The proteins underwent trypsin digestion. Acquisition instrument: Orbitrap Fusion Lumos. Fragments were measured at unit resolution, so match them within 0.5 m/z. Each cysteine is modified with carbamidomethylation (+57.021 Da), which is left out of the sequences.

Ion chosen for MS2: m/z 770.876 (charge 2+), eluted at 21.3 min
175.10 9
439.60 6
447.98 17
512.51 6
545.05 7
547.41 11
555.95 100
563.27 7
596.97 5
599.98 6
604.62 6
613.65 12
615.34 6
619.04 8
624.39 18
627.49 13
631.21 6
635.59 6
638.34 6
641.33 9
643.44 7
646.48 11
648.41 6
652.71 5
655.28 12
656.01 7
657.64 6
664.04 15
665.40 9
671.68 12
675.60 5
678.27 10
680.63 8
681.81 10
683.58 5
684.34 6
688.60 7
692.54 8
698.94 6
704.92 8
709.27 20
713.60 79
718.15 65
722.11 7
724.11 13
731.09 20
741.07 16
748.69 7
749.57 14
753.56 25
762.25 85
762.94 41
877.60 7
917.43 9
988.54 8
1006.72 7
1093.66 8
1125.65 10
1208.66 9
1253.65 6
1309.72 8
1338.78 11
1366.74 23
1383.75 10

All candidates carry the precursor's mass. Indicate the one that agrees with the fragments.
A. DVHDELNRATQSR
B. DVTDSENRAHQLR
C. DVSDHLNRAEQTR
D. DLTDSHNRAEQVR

(B)

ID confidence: secure, 99%
Ions assigned: {"175.10": "y1", "447.98": "y7^2", "512.51": "y8^2", "555.95": "y9^2", "613.65": "y10^2", "624.39": "y5", "627.49": "b11^2", "664.04": "y11^2", "713.60": "y12^2", "762.25": "parent-H2O^2", "877.60": "y7-NH3", "917.43": "b8", "988.54": "b9", "1006.72": "y8-NH3", "1093.66": "y9-NH3", "1125.65": "b10", "1208.66": "y10-NH3", "1253.65": "b11", "1309.72": "y11-NH3", "1338.78": "a12", "1366.74": "b12"}